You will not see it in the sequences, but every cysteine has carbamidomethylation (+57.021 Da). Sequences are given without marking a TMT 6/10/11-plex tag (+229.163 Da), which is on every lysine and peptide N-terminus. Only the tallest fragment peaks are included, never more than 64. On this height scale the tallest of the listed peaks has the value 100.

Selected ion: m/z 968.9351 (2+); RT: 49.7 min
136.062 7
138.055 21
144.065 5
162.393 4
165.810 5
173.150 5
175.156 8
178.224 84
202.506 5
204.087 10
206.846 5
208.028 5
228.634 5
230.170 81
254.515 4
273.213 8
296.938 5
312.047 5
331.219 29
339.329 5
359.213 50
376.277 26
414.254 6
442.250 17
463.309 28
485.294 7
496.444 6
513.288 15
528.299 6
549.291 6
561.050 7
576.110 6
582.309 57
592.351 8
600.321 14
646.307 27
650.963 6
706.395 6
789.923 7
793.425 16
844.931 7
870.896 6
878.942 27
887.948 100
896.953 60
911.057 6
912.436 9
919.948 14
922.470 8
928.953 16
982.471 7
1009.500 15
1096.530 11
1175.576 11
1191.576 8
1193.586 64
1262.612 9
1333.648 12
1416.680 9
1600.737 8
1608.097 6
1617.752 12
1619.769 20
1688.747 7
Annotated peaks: {"y1 +K": 376.277, "y2 +S": 463.309, "y3 +E": 592.351, "y4 +N": 706.395, "y5 +S": 793.425, "y6 +E": 922.470, "y7 +S": 1009.500, "y8 +S": 1096.530, "y9 +P": 1193.586, "b1 +E": 359.213, "y9-H2O": 1175.576, "y10-H3PO4": 1262.612, "y11-H3PO4": 1333.648, "b2-CH4SO": 442.250, "b3-CH4SO": 513.288, "b4-H3PO4": 646.307, "a1": 331.219, "a3": 549.291, "p-H3PO4++": 919.948, "tag ion": 230.170}
Putative peptide: EM[Oxidation]AS[Phospho]PSSESNESK
Assignment confidence: 0.99
Mods: oxidation on M2 and phosphorylation on S4 | Molecular formula: C69[13C]8H128N17[15N]2O34PS | Error: +0.9 ppm | Matched intensity: 42% | Backbone bonds with an ion: 10 of 12 | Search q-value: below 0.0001 | Species: Mus musculus | Measured neutral mass: 1935.856 Da | Residues whose order the peaks leave open: M2-S4

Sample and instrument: The sample comes from Mus musculus. Experimental condition: strain: mouse embryonic fibroblasts; material: cells; medium: 25 mM glucose medium; extract: Fe-NTA phosphopeptide enrichment; mixed genotypes: IRE1 knockout and IRE1 knockout with IRE1-HA re-expression. Peptides were produced with trypsin as the protease. Acquired on Orbitrap Fusion Lumos with HCD.